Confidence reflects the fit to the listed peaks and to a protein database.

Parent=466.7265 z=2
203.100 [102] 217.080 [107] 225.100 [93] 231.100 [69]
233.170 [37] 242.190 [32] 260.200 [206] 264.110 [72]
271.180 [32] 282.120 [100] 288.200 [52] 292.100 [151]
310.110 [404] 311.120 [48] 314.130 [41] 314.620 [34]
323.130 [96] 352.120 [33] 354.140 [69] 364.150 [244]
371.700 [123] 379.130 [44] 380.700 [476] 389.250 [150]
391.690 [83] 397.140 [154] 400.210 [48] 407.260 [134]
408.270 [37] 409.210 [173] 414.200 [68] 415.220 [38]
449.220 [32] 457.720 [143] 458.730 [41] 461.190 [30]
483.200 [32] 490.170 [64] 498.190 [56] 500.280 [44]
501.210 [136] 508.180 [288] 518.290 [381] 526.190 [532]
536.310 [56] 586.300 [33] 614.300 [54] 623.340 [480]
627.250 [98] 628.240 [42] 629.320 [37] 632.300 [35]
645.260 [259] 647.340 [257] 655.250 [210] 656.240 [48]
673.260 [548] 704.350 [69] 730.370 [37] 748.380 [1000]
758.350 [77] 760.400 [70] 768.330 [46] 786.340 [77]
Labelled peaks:
260.20  y2 +LK
407.26  y3 +F
536.31  y4 +E
623.34  y5 +S
760.40  y6 +H
380.70  y6(2+)
409.21  y7(2+) +G
310.11  b3 +DGH
397.14  b4 +S
526.19  b5 +E
673.26  b6 +F
786.34  b7 +L
518.29  y4-H2O
371.70  y6-H2O(2+)
400.21  y7-H2O(2+)
292.10  b3-H2O
379.13  b4-H2O
508.18  b5-H2O
655.25  b6-H2O
768.33  b7-H2O
282.12  a3
498.19  a5
645.26  a6
758.35  a7
457.72  prec-H2O(2+)
217.08  int. SE
225.10  int. HS
354.14  int. HSE
364.15  int. SEF
501.21  int. HSEF
Sequence: DGHSEFLK [secure, 99%]
Modified residues: none
Precursor mass error: -1.6 ppm
Bonds covered: 7 of 7
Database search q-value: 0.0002
Organism: Rattus norvegicus
Neutral mass: 931.438 Da

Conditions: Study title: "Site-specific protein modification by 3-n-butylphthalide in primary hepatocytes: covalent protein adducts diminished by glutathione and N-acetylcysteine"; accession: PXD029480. Species: Rattus norvegicus. Peptides were produced with trypsin as the protease. Run on Q Exactive HF-X.